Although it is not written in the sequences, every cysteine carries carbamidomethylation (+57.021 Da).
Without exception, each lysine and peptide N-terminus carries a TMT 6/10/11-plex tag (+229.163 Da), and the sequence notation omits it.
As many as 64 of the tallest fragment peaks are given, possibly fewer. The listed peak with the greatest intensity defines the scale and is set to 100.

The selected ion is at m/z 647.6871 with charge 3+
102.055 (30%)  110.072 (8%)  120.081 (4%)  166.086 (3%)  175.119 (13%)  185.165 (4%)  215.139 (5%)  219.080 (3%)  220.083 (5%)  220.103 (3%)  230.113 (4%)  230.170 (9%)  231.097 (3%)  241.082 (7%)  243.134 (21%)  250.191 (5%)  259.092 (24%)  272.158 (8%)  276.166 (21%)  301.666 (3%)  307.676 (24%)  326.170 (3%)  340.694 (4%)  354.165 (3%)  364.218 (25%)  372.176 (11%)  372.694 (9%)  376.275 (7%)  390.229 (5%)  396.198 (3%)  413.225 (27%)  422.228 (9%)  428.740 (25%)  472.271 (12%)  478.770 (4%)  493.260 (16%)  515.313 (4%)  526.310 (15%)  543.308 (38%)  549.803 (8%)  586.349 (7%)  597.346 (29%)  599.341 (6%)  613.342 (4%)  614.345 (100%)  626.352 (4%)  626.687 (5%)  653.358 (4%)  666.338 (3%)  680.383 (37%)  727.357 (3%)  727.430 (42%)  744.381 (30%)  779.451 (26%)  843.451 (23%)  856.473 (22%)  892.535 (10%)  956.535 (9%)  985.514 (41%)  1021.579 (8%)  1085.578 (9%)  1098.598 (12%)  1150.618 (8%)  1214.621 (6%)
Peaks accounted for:
175.119: y(1) +R
276.166: y(2) +T
413.225: y(3) +H
526.310: y(4) +L
597.346: y(5) +A
744.381: y(6) +M(+15.99)
372.694: y(6)^2
843.451: y(7) +V
422.228: y(7)^2
956.535: y(8) +L
478.770: y(8)^2
1085.578: y(9) +E
1214.621: y(10) +E
472.271: b(3) +AGN
543.308: b(4) +A
614.345: b(5) +A
727.430: b(6) +L
856.473: b(7) +E
985.514: b(8) +E
1098.598: b(9) +L
396.198: y(3)-17
680.383: y(6)-64
727.357: y(6)-17
340.694: y(6)-64^2
779.451: y(7)-64
390.229: y(7)-64^2
892.535: y(8)-64
1021.579: y(9)-64
1150.618: y(10)-64
515.313: a(4)
586.349: a(5)
626.352: prec-64^3
215.139: internal-LE-28
219.080: internal-M(+15.99)A
231.097: internal-EE-28
241.082: internal-EE-18
243.134: internal-LE
259.092: internal-EE
354.165: internal-LEE-18
372.176: internal-LEE
102.055: E immonium
110.072: H immonium
230.170: whole tag
626.687: prec-64^3 iso1
Assignment: AGNAALEELVM(+15.99)ALHTR
Posterior probability: 0.99
Runners-up: -
Cleavages seen: 13 of 15; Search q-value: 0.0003; From protein: 2-isopropylmalate synthase (leuA, A0A6P1ZK87); Neutral mass: 1940.039 Da; Order taken from the database: A1-N3

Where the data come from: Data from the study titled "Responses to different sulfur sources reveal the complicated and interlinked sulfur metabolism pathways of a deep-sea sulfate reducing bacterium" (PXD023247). In terms of species, the sample is from Oceanidesulfovibrio marinus. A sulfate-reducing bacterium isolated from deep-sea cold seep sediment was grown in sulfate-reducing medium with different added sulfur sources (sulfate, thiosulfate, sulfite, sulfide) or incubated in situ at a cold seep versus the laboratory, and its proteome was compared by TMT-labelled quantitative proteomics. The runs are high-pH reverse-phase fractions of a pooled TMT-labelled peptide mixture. For digestion, trypsin was used. Instrument: Q Exactive Plus, HCD.